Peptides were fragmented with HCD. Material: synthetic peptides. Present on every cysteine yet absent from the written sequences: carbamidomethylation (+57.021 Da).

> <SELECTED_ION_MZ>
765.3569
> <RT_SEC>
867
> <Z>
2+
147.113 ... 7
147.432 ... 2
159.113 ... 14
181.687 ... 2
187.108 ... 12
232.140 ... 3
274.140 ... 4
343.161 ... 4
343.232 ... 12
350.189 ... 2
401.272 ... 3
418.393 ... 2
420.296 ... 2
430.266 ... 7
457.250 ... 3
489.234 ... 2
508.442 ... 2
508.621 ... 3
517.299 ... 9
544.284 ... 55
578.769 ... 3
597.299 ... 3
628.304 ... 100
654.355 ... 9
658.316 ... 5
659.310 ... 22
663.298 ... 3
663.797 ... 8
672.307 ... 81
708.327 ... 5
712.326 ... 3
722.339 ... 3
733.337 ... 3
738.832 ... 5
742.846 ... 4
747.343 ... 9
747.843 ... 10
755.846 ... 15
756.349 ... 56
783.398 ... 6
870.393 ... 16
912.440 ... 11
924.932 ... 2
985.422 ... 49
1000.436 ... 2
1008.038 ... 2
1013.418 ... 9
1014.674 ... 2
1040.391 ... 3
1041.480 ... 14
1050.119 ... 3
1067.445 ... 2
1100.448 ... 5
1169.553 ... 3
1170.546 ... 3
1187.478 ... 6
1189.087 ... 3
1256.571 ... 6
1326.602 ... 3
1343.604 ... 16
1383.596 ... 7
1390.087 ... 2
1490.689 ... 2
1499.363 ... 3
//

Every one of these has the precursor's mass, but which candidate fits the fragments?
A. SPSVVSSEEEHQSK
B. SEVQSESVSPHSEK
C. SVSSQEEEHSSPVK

Candidate C: SVSSQEEEHSSPVK.

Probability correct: 99%
What each peak is:
147.113 → y1
343.232 → y3
430.266 → y4
517.299 → y5
654.355 → y6
783.398 → y7
912.440 → y8
1041.480 → y9
1169.553 → y10
1256.571 → y11
1343.604 → y12
672.307 → y12^2
187.108 → b2
274.140 → b3
489.234 → b5
1013.418 → b9
1100.448 → b10
1187.478 → b11
1383.596 → b13
663.298 → y12-H2O^2
663.797 → y12-NH3^2
343.161 → b4-H2O
159.113 → a2
985.422 → a9
756.349 → precursor-H2O^2